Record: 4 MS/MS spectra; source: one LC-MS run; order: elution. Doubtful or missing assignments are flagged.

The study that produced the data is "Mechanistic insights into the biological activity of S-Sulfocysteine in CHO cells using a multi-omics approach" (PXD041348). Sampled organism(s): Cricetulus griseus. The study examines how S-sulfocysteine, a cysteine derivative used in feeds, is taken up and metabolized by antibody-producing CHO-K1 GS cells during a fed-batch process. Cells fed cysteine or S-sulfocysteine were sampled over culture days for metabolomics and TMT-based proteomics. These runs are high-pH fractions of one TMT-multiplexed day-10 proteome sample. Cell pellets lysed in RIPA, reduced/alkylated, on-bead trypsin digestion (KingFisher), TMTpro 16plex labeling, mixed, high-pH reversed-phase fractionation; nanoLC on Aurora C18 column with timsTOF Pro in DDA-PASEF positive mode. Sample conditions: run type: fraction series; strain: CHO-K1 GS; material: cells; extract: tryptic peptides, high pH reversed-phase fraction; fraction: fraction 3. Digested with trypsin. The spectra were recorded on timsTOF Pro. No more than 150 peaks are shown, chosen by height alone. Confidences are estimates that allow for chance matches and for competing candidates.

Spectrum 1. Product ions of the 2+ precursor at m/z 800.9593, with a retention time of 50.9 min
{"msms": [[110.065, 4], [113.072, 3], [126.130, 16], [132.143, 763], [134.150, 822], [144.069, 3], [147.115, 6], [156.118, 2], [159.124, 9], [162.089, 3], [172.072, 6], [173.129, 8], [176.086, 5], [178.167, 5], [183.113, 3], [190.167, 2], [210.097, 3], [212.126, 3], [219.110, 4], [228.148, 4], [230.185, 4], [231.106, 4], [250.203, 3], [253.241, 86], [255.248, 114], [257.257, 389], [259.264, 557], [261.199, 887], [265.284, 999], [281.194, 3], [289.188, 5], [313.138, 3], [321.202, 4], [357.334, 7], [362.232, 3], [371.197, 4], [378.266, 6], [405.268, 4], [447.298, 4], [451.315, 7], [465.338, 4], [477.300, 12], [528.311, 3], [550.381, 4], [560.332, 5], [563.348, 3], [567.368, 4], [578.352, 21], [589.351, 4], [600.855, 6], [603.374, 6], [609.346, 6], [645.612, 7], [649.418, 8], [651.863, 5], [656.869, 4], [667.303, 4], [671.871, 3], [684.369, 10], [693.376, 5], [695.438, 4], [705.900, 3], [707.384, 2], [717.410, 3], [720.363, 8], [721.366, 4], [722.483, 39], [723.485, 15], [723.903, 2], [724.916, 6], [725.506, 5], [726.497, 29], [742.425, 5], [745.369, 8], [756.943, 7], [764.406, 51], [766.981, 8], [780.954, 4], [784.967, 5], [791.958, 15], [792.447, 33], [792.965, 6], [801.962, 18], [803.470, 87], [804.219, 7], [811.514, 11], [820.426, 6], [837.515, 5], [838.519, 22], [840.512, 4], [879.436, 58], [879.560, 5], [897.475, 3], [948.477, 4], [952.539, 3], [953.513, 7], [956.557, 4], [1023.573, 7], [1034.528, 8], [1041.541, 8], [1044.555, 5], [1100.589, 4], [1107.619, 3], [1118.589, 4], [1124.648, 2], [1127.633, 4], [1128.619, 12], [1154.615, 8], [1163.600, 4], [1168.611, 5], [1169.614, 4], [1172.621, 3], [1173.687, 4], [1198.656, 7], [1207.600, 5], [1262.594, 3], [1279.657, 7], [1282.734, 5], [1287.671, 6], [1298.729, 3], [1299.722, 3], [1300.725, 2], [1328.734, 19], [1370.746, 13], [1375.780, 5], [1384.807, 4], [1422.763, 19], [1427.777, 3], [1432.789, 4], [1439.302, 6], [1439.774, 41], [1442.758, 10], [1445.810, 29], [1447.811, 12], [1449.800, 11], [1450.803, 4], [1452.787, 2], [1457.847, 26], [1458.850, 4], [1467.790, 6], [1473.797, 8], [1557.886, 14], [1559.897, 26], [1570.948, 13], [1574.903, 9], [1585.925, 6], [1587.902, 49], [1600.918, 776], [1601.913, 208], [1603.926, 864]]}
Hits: not identified

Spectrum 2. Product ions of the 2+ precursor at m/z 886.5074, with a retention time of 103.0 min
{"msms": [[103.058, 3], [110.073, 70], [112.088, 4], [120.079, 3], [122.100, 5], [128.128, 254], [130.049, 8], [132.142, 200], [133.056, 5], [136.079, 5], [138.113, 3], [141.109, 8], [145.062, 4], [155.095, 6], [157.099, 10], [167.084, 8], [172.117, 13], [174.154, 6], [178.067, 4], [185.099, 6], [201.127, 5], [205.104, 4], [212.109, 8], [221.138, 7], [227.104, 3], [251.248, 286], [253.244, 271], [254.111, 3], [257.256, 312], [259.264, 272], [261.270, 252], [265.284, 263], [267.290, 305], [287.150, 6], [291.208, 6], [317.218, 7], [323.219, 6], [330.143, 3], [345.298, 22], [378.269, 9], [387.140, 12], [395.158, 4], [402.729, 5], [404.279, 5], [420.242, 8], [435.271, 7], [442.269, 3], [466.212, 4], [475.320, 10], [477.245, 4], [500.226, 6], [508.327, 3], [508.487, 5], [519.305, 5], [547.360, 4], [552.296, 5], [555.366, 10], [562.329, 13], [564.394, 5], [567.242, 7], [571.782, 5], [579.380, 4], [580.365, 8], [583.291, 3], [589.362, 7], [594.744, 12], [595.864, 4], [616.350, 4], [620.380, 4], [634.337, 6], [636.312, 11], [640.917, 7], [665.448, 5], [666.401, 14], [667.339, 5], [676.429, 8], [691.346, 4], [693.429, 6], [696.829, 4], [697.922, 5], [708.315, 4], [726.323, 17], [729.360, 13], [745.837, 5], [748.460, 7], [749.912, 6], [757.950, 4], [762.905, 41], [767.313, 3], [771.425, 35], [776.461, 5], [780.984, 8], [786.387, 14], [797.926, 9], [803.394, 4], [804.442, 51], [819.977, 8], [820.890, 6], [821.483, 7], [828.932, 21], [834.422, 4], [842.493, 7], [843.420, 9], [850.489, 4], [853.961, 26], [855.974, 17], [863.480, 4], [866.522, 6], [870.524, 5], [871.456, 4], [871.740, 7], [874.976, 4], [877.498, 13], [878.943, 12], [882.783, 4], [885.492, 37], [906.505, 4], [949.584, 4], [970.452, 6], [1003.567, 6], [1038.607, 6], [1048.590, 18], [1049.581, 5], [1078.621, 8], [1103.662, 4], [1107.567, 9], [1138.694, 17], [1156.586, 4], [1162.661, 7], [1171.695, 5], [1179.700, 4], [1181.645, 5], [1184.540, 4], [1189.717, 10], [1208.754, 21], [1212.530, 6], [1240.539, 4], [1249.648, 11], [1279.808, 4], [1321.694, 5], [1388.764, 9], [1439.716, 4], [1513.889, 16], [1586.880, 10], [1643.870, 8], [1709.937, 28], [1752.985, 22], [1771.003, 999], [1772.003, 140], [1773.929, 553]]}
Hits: none found

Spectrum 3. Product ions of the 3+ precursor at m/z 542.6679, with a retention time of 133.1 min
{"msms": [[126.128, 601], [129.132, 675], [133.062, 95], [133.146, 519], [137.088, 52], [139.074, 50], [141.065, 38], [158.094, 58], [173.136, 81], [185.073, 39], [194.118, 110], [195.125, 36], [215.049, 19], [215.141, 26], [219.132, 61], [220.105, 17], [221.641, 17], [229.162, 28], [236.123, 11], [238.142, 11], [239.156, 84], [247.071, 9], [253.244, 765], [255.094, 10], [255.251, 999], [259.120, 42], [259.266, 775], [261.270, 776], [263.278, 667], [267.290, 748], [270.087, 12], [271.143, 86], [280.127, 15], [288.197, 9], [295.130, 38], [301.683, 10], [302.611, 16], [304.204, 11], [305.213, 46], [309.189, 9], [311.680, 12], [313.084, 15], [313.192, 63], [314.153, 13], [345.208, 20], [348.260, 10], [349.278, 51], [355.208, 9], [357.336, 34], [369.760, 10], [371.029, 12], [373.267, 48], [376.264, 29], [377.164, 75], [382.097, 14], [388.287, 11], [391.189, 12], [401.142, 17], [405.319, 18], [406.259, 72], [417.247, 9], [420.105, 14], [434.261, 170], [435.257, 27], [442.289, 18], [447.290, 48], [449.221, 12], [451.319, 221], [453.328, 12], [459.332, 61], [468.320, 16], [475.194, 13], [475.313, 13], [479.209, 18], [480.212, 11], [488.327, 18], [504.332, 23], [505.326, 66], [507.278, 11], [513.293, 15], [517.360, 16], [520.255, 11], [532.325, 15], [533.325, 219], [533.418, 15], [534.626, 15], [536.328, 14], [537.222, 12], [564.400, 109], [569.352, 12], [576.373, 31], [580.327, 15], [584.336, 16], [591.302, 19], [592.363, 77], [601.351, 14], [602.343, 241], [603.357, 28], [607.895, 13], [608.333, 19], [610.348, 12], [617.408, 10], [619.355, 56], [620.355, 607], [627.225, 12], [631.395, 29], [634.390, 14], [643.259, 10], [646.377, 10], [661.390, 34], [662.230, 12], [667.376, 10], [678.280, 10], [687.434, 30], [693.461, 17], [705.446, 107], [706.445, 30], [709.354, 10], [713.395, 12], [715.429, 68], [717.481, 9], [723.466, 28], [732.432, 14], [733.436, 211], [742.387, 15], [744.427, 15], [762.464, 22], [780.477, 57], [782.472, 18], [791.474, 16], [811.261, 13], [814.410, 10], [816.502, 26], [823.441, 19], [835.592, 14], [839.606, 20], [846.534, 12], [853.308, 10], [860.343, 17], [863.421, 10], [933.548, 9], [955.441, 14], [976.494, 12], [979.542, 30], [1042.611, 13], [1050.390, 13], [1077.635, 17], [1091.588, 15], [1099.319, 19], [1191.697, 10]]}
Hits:
1. [TMTpro]-EVSLLSELK[TMTpro] - 0.90
Modifications: a TMTpro tag on the N-terminus and a TMTpro tag on K9 | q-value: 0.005
Matched peaks:
y(1)	451.319
y(2)	564.400
y(4)	780.477
y(5)²⁺	447.290
b(1)	434.261
b(2)	533.325
b(3)	620.355
b(4)	733.436
b(5)	846.534
b(6)	933.548
y(4)-H2O	762.464
b(3)-H2O	602.343
b(4)-H2O	715.429
a(1)	406.259
a(2)	505.326
a(3)	592.363
a(4)	705.446
whole tag	305.213
reporter ion	126.128
reporter ion	129.132
reporter ion	133.146
a(4) iso1	706.445

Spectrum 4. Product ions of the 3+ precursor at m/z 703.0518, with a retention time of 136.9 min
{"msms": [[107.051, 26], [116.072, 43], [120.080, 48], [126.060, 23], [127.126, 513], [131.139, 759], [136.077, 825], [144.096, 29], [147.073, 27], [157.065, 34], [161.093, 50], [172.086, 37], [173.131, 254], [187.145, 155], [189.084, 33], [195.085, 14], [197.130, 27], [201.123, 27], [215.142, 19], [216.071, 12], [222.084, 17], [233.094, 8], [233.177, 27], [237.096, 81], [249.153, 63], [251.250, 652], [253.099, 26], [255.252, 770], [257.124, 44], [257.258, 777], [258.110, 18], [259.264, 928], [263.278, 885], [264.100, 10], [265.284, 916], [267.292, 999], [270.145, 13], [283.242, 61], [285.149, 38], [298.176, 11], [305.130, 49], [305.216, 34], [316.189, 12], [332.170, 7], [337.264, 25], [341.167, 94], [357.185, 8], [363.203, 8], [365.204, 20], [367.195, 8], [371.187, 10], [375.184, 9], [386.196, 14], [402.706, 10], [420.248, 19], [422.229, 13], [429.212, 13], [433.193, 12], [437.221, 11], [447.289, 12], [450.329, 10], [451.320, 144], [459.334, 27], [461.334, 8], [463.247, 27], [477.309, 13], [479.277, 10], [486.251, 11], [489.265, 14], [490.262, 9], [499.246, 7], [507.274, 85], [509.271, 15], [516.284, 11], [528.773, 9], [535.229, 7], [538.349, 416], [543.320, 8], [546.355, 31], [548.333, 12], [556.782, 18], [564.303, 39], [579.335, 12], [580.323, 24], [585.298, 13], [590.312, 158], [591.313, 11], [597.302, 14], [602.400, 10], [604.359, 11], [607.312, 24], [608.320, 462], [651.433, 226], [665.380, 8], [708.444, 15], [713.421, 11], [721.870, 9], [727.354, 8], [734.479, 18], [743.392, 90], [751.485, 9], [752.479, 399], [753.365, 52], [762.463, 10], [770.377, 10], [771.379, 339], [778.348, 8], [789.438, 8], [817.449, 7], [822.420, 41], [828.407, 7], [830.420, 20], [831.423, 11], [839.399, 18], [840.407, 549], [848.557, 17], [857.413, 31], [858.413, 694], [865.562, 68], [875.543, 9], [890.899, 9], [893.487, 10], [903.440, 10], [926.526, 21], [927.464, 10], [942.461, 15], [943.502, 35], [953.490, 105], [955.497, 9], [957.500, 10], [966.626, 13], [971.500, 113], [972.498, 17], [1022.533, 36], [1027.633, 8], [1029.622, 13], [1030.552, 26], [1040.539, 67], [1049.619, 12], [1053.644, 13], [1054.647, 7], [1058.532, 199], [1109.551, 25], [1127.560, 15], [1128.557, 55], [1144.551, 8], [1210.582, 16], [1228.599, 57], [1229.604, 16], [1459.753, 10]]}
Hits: unassigned